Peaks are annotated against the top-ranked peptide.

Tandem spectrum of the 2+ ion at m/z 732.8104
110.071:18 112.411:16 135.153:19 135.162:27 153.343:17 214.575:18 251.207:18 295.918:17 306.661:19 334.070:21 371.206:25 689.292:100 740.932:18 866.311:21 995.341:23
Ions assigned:
866.311 y6
995.341 y7 +E
371.206 b3 +K[GG]GA
Sequence: K[GG]GAVEC[Carbamidomethyl]C[Carbamidomethyl]PNC[Carbamidomethyl]R
Confidence: probable
Modified residues: a diglycine remnant of ubiquitin on K1, carbamidomethylation on C6, carbamidomethylation on C7 and carbamidomethylation on C10; Monoisotopic mass: 1463.6068 Da; Intensity explained: 18%; Bond coverage: 3 of 10; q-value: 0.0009; Protein: DnaJ homolog subfamily A member 1 (DNAJA1, P31689); Residues: 144-154; Precursor neutral mass: 1463.606 Da; Stretches of unproven order: K1-A3, C6-R11

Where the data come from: In terms of species, the sample is from Homo sapiens. The sample: strain: HCT116; material: cells; health: colon carcinoma; treatment: untreated; dose: 0 M; time: 0 min; extract: di-Gly peptide enrichment of TUBE-captured ubiquitylated proteins. Proteins were digested with trypsin. Data were collected on Q Exactive.